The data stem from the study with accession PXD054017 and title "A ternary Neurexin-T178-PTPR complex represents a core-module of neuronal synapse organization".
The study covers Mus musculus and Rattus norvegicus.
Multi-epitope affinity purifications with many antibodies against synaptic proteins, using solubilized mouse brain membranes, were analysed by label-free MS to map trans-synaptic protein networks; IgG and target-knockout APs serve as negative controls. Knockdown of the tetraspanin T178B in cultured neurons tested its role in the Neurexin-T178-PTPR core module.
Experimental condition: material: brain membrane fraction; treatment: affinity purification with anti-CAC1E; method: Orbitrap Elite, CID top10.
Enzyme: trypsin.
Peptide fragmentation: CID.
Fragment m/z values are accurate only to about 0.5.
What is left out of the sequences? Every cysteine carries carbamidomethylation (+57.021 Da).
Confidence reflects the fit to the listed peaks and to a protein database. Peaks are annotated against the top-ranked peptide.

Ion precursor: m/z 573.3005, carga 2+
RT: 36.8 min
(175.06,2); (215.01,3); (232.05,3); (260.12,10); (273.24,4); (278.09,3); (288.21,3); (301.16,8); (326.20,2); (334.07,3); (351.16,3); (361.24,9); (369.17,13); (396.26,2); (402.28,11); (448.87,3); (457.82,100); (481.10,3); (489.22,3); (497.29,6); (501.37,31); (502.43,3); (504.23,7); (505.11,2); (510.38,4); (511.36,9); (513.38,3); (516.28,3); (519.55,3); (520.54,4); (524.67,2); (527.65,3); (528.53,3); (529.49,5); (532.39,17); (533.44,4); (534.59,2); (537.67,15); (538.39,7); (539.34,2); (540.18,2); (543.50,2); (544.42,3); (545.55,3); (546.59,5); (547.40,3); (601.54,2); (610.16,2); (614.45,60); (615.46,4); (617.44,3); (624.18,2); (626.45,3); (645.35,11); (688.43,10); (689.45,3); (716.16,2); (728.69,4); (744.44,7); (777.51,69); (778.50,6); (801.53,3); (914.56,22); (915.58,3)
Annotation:
- b2, 232.05
- y2, 288.21
- b3-H2O, 351.16
- b3, 369.17
- y3, 402.28
- y7++, 457.82
- y4, 501.37
- y4 isotope, 502.43
- a4, 504.23
- b4, 532.39
- b4 isotope, 533.44
- y8++, 537.67
- y5, 614.45
- y5 isotope, 615.46
- b5, 645.35
- b6, 744.44
- y6, 777.51
- y6 isotope, 778.50
- y7, 914.56
- y7 isotope, 915.58
Assignment: ACHYIVNLR
Certainty: 99%
Also possible: -
PTMs: only the fixed ones | Precursor error: +4.6 ppm | Bonds covered: 7 of 8 | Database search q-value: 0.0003 | Observed mass: 1144.586 Da